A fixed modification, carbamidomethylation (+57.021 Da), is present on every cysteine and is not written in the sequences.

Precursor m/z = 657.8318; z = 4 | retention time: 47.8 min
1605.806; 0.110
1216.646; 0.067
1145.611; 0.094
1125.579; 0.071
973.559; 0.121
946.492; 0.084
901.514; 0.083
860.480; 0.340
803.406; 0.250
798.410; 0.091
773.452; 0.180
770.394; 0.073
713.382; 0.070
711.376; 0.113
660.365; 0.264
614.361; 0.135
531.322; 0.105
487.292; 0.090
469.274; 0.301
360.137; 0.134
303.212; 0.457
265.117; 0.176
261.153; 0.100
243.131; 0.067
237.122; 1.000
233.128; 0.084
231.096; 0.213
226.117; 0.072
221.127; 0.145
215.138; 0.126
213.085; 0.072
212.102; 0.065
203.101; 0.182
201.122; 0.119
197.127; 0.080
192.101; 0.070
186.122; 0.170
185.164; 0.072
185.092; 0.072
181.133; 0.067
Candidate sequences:
* TYTEELTGKPYEAGDLSIELDKR (99%)
Mods: none
Elemental formula: C115H182N28O42
Calculated monoisotopic mass: 2627.2966 Da
Precursor error: +0.6 ppm
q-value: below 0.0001
Species: Phaeodactylum tricornutum
Order not shown by the fragments: T1-Y2, T3-L6, T7-K9, P10-E12, G14-D15, L20-D21, K22-R23
Ion assignments: 186.122 is internal GK | 197.127 is internal LT-18 | 201.122 is internal LS | 203.101 is internal TE-28 | 213.085 is internal TE-18 | 215.138 is internal LT | 231.096 is internal TE | 237.122 is a2 | 243.131 is internal EL | 265.117 is b2 | 303.212 is y2 | 360.137 is internal TEE | 531.322 is y4 | 660.365 is y5 | 773.452 is y6 | 803.406 is y14^2+ | 860.480 is y7 | 946.492 is y17^2+ | 973.559 is y8 | 1145.611 is y10 | 1216.646 is y11 | 1605.806 is y14

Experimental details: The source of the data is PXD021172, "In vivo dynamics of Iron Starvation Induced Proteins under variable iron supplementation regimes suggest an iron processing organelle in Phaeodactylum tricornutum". The sample was sourced from Phaeodactylum tricornutum. Sample conditions: material: cells. Proteins were digested with trypsin. Tandem mass spectra were obtained on Q Exactive Plus.